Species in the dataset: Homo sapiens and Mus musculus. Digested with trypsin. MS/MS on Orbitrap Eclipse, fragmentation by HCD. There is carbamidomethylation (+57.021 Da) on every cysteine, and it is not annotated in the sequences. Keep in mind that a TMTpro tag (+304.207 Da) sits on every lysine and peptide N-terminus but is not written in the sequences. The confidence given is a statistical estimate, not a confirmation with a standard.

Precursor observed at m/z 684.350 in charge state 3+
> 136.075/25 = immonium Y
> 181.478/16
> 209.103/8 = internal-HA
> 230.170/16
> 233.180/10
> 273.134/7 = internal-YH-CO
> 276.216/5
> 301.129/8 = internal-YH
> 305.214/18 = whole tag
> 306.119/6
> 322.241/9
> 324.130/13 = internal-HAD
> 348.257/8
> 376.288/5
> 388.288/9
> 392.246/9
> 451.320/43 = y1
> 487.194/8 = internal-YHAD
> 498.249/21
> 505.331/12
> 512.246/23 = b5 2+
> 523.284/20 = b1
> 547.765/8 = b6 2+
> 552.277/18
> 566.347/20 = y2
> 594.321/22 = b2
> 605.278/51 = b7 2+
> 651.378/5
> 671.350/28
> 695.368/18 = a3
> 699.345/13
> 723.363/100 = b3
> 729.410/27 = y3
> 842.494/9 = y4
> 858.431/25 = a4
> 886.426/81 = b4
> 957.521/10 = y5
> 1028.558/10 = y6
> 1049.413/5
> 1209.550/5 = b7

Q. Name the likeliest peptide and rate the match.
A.
1) W[+31.9898]AEYHADIYDK - 90%

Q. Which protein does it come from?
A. 14 kDa phosphohistidine phosphatase (PHPT1, Q9NRX4, Homo sapiens), residues 49 to 59 (not unique: other genes encoding it, 1).

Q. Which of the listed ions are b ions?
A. b1, b2, b3, b4, b5, b6 and b7.

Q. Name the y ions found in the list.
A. y1, y2, y3, y4, y5 and y6.

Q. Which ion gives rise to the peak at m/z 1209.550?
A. m/z 1209.550 is due to b7, that is, the first 7 residues (WAEYHAD), charge 1+.